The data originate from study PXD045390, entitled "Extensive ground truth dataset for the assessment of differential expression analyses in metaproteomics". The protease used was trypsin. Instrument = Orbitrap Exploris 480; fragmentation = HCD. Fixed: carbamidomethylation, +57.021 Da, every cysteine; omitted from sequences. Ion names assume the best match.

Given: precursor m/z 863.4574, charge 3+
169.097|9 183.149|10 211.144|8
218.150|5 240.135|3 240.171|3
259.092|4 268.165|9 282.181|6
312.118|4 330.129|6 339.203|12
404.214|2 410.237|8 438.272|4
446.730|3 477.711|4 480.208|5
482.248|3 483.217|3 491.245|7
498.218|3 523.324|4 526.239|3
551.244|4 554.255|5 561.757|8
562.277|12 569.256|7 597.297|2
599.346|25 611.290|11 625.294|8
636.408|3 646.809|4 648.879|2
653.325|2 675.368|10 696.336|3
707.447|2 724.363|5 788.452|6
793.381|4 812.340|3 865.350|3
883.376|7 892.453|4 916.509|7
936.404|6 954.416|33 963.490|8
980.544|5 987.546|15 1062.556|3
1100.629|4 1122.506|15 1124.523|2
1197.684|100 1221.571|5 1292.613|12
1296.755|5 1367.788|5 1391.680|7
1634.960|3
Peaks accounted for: 218.15 y(2); 404.21 y(4); 491.25 y(5); 562.28 y(6); 675.37 y(7); 788.45 y(8); 916.51 y(9); 987.55 y(10); 1100.63 y(11); 1197.68 y(12); 599.35 y(12)++; 1296.76 y(13); 648.88 y(13)++; 1367.79 y(14); 1634.96 y(17); 259.09 b(2); 330.13 b(3); 498.22 b(5); 569.26 b(6); 812.34 b(9); 883.38 b(10); 954.42 b(11); 1122.51 b(13); 1221.57 b(14); 1292.61 b(15); 1391.68 b(16); 312.12 b(3)-H2O; 480.21 b(5)-H2O; 551.24 b(6)-H2O; 936.40 b(11)-H2O; 169.10 int AP; 183.15 int PI-CO; 211.14 int PI; 240.14 int APA; 268.17 int PAV; 282.18 int PIA; 339.20 int APAV; 410.24 int PIAQ; 438.27 int PAVAV; 483.22 int PAAGGE; 523.32 int PIAQL; 636.41 int PIAQLL
Best hit: EEAPAAGGEAAPAVAVPIAQLLASADAK
Reliability: 0.99
Modified residues: none; Molecular formula: C113H186N30O39; Explained intensity: 81%; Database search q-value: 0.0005; Measured neutral mass: 2587.350 Da; Cleavage: one end was not made by the enzyme